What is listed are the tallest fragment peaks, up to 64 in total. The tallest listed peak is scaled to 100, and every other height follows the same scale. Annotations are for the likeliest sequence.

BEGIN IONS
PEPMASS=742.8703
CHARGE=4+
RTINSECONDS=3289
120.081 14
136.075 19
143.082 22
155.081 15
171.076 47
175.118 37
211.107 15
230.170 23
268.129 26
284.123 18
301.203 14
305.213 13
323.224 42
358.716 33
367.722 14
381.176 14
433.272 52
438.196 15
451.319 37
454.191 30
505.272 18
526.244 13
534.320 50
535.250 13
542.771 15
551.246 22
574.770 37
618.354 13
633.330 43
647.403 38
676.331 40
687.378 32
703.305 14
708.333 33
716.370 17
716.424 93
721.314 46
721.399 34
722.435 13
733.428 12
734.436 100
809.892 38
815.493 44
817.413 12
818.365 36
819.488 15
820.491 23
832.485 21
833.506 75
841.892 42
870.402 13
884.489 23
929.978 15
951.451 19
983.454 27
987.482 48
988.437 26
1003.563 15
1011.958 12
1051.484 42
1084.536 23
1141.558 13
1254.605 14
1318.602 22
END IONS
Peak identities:
175.118,y1
505.272,y5
633.330,y7
1051.484,y11
526.244,y11^2
574.770,y12^2
1318.602,y14
708.333,y15^2
841.892,y18^2
870.402,y19^2
983.454,y21^2
1011.958,y22^2
433.272,b1
534.320,b2
647.403,b3
734.436,b4
833.506,b5
1003.563,b7
716.370,y8-CH4SO
817.413,y9-CH4SO
987.482,y11-CH4SO
1084.536,y12-CH4SO
542.771,y12-CH4SO^2
1141.558,y13-CH4SO
1254.605,y14-CH4SO
676.331,y15-CH4SO^2
809.892,y18-CH4SO^2
951.451,y21-CH4SO^2
716.424,b4-H2O
815.493,b5-H2O
143.082,int(P(ox)G-CO)
155.081,int(GP)
171.076,int(P(ox)G)
211.107,int(PP(ox))
268.129,int(P(ox)GP)
284.123,int(P(ox)GP(ox))
381.176,int(P(ox)P(ox)GP)
438.196,int(P(ox)GPP(ox)G)
454.191,int(P(ox)GP(ox)P(ox)G)
535.250,int(P(ox)GPP(ox)GP)
551.246,int(P(ox)GP(ox)P(ox)GP)
305.213,cleaved tag
Proposed sequence: (tmtpro)-QTISVP(ox)GP(ox)P(ox)GPP(ox)GPP(ox)GPP(ox)GTM(ox)GASSGVR (prob. 60%); or (tmtpro)-QTISVP(ox)GPP(ox)GP(ox)P(ox)GPP(ox)GPP(ox)GTM(ox)GASSGVR (prob. 5%)
Positional isomers that this scan does not fully resolve.

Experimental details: Origin (species): Homo sapiens. Digestion enzyme: trypsin. Measured on Orbitrap Exploris 480 (HCD).